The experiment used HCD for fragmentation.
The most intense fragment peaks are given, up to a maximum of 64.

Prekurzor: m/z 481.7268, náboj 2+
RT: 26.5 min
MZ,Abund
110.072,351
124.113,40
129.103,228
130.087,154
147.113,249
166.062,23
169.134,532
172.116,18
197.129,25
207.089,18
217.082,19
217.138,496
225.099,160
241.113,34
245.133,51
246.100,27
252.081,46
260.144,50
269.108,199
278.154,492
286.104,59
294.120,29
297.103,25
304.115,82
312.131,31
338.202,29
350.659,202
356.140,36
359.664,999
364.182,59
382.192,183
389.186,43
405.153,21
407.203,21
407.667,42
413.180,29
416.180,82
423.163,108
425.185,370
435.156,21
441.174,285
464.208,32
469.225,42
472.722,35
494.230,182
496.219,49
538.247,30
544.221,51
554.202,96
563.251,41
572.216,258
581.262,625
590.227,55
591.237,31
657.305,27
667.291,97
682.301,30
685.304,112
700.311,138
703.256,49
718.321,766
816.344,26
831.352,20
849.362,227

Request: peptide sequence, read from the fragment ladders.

For precursor m/z 481.7268 and charge 2+: neutral mass 961.439 Da.

y ions read from the C-terminal end; the starting point is water plus a proton (19.018):
y1 147.113: +128.095 = K
y2 278.154: +131.041 = M
y4 494.230: +216.076 = a gap, perhaps D + T, or E + S
y5 581.262: +87.032 = S
y6 718.321: +137.059 = H
y7 849.362: +131.041 = M
From the last y ion to the whole peptide (MH+): 113.08 = L/I

The b series goes from the N-terminus, and its starting value is a proton (1.007):
b2 245.133: +244.126 = a gap, perhaps F + P, or L/I + M
b3 382.192: +137.059 = H
b4 469.225: +87.033 = S
b6 685.304: +216.079 = a gap, perhaps D + T, or E + S
b7 816.344: +131.040 = M
Remainder from the last b ion to MH+ minus water: 128.09 = K

So far the sequence reads LMHS[gap 216.079]MK, with masses in place of the unread parts. Read L as L or I.

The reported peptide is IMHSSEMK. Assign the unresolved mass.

SE accounts for the 216.079 gap (calc. 216.075).
Total: 961.436 Da calculated, 961.439 Da from the precursor.

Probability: 0.99
Fragment annotation: 110.072 immonium H | 129.103 y1-18 | 130.087 y1-17 | 147.113 y1 | 207.089 HS-18 internal | 217.082 SE internal | 217.138 a2 | 225.099 HS internal | 241.113 MH-28 internal | 245.133 b2 | 260.144 y2-18 | 269.108 MH internal | 278.154 y2 | 286.104 SSE-18 internal | 294.120 HSS-18 internal | 304.115 SSE internal | 312.131 HSS internal | 350.659 y6-18^2 | 356.140 MHS internal | 359.664 y6^2 | 364.182 b3-18 | 382.192 b3 | 389.186 y3-18 | 416.180 y7-18^2 | 425.185 y7^2 | 435.156 SSEM internal | 441.174 HSSE internal | 469.225 b4 | 472.722 precursor-18^2 | 494.230 y4 | 538.247 b5-18 | 563.251 y5-18 | 581.262 y5 | 657.305 a6 | 667.291 b6-18 | 685.304 b6 | 700.311 y6-18 | 718.321 y6 | 816.344 b7 | 831.352 y7-18 | 849.362 y7